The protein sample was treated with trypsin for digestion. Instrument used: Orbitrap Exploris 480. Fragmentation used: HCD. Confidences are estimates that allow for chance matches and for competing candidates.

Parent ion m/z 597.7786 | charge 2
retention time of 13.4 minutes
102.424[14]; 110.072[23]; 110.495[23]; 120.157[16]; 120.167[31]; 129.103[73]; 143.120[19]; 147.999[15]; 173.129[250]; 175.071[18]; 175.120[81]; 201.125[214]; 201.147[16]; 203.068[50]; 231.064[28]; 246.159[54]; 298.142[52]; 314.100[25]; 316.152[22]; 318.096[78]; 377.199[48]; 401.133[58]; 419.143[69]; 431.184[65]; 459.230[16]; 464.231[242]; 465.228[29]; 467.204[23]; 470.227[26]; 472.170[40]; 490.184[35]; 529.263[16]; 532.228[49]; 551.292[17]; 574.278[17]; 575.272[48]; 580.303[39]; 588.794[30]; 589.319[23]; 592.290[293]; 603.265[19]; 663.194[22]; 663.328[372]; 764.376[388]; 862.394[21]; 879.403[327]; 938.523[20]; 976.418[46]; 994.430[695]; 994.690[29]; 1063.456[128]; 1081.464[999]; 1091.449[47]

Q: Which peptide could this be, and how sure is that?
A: ISDDTAQSMAR [99%]

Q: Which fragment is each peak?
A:
  173.13 a2
  175.07 internal SD-CO
  175.12 y1
  201.13 b2
  203.07 internal SD
  231.06 internal DD
  246.16 y2
  298.14 b3-H2O
  316.15 b3
  318.10 internal SDD
  377.20 y3
  419.14 internal SDDT
  431.18 b4
  464.23 y4
  532.23 b5
  574.28 y5-H2O
  575.27 a6
  592.29 y5
  603.27 b6
  663.33 y6
  764.38 y7
  879.40 y8
  976.42 y9-H2O
  994.43 y9
  1063.46 y10-H2O
  1081.46 y10